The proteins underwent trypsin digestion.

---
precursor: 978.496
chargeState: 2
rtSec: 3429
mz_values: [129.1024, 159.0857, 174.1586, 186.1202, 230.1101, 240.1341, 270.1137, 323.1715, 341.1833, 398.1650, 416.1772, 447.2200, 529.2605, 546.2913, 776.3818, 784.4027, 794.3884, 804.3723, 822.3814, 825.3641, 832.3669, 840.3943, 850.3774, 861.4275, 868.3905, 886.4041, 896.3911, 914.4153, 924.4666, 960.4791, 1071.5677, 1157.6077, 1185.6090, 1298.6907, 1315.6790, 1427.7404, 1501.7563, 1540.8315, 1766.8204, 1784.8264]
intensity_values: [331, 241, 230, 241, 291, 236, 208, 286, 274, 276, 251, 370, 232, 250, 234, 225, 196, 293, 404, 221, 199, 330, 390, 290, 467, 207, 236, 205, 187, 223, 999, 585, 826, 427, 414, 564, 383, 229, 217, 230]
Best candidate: DATQIEINPLSEVVGQDK
P(correct): 90%
PTMs: none; Calculated monoisotopic mass: 1954.9848 Da; Explained intensity: 39%; Bonds covered: 8 of 17; Order taken from the database: D1-Q4, P9-L10, S11-V13, G15-K18
Peak assignments:
1071.5677  y10
1185.6090  y11
1427.7404  y13
1298.6907  y12
447.2200  y4
129.1024  y1-18
861.4275  y8
398.1650  b4-18
416.1772  b4
546.2913  y5
529.2605  b5
1540.8315  y14